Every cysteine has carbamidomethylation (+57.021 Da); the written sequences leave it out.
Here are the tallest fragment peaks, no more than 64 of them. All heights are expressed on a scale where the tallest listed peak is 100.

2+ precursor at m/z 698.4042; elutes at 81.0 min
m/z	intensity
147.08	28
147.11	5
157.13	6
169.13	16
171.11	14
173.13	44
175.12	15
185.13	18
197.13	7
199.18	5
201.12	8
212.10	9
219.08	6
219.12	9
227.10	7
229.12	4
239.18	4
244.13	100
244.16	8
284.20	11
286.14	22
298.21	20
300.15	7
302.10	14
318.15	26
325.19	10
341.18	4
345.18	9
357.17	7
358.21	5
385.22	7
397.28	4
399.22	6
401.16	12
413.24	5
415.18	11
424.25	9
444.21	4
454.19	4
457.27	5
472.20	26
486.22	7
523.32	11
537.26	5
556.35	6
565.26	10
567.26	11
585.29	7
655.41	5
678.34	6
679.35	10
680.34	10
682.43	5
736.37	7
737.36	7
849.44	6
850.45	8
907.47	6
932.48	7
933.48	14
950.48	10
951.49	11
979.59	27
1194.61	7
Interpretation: VAM[+15.9949]VPNIVVVNPK
Probability correct: 0.90
Elemental formula: C63H110N16O17S
Monoisotopic mass: 1394.7956 Da
Precursor mass error: -1.2 ppm
Backbone bonds with an ion: 9 of 12
Taxon: Cupriavidus metallidurans
Order taken from the database: V1-A2, P5-I7
Interpreted peaks:
147.08	28	?
147.11	5	y1
157.13	6	?
169.13	16	?
171.11	14	b2
173.13	44	?
175.12	15	?
185.13	18	?
197.13	7	?
199.18	5	?
201.12	8	?
212.10	9	?
219.08	6	?
219.12	9	?
227.10	7	?
229.12	4	?
239.18	4	?
244.13	100	?
244.16	8	y2
284.20	11	?
286.14	22	?
298.21	20	?
300.15	7	?
302.10	14	?
318.15	26	b3
325.19	10	?
341.18	4	y3-NH3
345.18	9	?
357.17	7	?
358.21	5	y3
385.22	7	?
397.28	4	?
399.22	6	?
401.16	12	?
413.24	5	?
415.18	11	?
424.25	9	?
444.21	4	?
454.19	4	?
457.27	5	y4
472.20	26	?
486.22	7	?
523.32	11	?
537.26	5	?
556.35	6	y5
565.26	10	?
567.26	11	?
585.29	7	?
655.41	5	y6
678.34	6	?
679.35	10	?
680.34	10	?
682.43	5	?
736.37	7	?
737.36	7	?
849.44	6	?
850.45	8	?
907.47	6	?
932.48	7	?
933.48	14	?
950.48	10	?
951.49	11	?
979.59	27	y9
1194.61	7	?

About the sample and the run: Organism of origin: Cupriavidus metallidurans CH34. The sample: medium: Tris-buffered mineral salt medium with sodium gluconate. Protein digestion was performed with trypsin. For these measurements the instrument was Orbitrap Exploris 480 and fragmentation was done by HCD.